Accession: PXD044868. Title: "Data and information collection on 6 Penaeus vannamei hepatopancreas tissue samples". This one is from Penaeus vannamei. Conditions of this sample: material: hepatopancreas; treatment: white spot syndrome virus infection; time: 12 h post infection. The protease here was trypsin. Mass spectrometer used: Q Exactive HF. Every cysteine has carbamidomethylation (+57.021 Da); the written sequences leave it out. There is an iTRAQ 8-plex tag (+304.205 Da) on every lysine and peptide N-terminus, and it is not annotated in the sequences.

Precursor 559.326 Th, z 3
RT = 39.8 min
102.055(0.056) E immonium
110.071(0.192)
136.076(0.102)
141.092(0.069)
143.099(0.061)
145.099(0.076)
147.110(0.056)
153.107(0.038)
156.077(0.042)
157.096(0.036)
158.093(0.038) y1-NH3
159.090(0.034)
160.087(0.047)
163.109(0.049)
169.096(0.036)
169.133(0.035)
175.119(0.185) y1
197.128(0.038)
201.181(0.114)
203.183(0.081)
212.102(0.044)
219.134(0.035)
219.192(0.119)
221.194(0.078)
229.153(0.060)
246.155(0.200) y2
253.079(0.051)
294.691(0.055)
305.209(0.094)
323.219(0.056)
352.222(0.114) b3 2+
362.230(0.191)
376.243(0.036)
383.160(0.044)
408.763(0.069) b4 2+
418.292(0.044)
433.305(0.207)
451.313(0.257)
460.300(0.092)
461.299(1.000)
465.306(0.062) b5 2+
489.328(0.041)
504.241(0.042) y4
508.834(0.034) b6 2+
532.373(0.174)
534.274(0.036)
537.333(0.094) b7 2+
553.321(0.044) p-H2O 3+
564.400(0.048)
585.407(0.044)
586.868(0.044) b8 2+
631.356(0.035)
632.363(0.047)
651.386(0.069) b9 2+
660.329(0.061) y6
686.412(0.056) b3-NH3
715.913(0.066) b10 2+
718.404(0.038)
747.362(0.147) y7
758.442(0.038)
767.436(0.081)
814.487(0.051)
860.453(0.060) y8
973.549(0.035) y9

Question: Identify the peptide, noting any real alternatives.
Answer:
1. RLELLSGVEEAR - 0.99